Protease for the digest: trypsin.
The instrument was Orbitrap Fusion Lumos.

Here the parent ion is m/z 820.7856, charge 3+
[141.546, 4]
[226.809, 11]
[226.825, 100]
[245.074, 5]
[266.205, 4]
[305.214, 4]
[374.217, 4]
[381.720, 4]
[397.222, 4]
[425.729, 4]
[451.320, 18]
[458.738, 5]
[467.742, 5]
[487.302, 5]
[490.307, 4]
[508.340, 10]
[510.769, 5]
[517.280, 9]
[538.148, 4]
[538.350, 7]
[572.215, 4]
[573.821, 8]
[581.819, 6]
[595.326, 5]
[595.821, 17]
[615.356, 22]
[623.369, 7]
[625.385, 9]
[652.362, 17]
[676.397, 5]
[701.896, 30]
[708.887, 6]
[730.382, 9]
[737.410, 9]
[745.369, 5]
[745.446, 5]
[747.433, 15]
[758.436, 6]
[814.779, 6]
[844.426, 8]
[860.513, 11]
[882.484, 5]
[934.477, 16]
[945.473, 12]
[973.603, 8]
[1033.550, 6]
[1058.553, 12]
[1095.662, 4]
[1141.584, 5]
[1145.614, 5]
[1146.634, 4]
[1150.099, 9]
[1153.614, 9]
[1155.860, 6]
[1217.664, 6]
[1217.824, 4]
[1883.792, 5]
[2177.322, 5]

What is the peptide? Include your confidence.
1. (+304.21)-LDRDSEGLLVLTNDGALQAR (secure)

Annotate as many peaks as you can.
b10^2 701.896, y6 615.356, b8^2 595.821, b9^2 652.362, y10 1058.553, y9 945.473, y7 730.382, y8 844.426, b11^2 758.436, parent-H2O^3 814.779, b6^2 510.769, y4 487.302, tag ion 305.214, y3 374.217